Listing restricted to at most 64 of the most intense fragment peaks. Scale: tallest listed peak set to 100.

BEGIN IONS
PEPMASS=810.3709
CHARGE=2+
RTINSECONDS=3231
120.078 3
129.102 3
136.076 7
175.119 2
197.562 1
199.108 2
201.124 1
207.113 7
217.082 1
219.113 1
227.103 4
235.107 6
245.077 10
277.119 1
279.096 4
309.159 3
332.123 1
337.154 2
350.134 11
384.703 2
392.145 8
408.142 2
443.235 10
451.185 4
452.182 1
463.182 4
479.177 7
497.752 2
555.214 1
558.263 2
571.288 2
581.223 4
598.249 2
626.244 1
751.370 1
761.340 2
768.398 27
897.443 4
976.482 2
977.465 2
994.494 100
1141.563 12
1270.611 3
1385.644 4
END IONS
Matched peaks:
- 994.49: y9
- 768.40: y7
- 1141.56: y10
- 350.13: b3
- 443.24: y4
- 245.08: int DE
- 392.15: int DEF
- 207.11: a2
- 136.08: Y immonium
- 479.18: b4
- 235.11: b2
- 897.44: y8
- 451.19: a4
- 1385.64: y12
- 279.10: int YD
- 227.10: int PE
- 1270.61: y11
- 120.08: F immonium
- 977.47: y9-NH3
- 571.29: y10++
- 408.14: int YDE
- 598.25: a5
- 497.75: y9++
- 558.26: y5
- 976.48: y9-H2O
- 199.11: int PE-CO
- 384.70: y7++
- 175.12: y1
- 332.12: b3-H2O
- 751.37: y7-NH3
- 217.08: int DE-CO
- 277.12: int EF
- 626.24: b5
Proposed sequence: AYDEFPEPLDNGPR
Probability: 0.99
Other contenders: none in contention
Mods: none | Chemical formula: C72H102N18O25 | Mass error: +0.6 ppm | Matched intensity: 92% | Bonds covered: 9 of 13 | From protein: Uncharacterized protein (SMACR_00644, A0A8S9A0J7) | Protein positions: 42-55 | Order taken from the database: A1-Y2, P8-L9, N11-P13

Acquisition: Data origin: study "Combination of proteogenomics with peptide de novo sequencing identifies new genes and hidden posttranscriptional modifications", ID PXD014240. The sample was taken from Sordaria macrospora. Sample details: strain: R19027 (wild type); genotype: wild type; genome: PRJNA391581; material: mycelium; time: 7 days; medium: BMM liquid medium; method: trypsin digestion, pH 8. Digestion protease: trypsin.